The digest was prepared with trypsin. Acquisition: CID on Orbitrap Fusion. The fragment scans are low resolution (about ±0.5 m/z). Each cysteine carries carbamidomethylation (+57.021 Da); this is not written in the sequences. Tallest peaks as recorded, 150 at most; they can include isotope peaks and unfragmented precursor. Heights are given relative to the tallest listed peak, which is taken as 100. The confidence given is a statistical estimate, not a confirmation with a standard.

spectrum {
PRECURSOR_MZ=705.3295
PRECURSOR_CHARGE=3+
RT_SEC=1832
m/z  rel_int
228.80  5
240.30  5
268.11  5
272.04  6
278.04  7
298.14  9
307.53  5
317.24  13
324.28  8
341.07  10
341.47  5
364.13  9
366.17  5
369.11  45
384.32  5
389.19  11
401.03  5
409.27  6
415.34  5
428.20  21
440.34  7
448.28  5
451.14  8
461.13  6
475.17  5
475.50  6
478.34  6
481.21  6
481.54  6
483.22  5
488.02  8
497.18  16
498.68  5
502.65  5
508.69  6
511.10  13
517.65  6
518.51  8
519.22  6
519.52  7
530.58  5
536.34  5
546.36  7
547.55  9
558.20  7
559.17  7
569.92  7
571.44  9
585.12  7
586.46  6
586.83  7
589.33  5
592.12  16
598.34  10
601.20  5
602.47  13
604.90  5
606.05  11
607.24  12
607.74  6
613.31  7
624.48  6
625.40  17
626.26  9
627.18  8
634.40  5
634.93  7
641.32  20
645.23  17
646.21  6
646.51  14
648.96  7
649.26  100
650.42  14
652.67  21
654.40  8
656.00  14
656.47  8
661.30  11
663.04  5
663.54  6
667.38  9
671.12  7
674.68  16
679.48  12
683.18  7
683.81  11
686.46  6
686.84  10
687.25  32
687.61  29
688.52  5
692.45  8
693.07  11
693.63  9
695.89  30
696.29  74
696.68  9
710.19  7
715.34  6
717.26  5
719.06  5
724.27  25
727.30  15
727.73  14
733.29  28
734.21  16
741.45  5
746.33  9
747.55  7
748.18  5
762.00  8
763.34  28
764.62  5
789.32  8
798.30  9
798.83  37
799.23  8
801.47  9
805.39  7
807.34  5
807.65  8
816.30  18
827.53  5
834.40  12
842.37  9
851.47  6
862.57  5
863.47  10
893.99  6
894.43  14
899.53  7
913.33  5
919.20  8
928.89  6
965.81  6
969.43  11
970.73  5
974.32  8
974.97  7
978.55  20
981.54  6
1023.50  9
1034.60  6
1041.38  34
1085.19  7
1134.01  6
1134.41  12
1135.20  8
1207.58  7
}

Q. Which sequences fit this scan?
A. GTPARPVATNDDGGGVGGSDGTR
ID confidence: 99%

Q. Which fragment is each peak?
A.
* 448.28 = y4
* 592.12 = y6
* 598.34 = b12 2+
* 649.26 = y7
* 650.42 = y7 iso1
* 661.30 = b7-H2O
* 679.48 = b7
* 683.81 = b15 2+
* 733.29 = b16 2+ or b8-NH3
* 805.39 = y9
* 816.30 = y18 2+
* 851.47 = b9
* 894.43 = y19 2+
* 978.55 = y21 2+

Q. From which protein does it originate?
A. Uncharacterized protein (AB1Y20_013489, A0AB34IFK8), residues 695 to 717.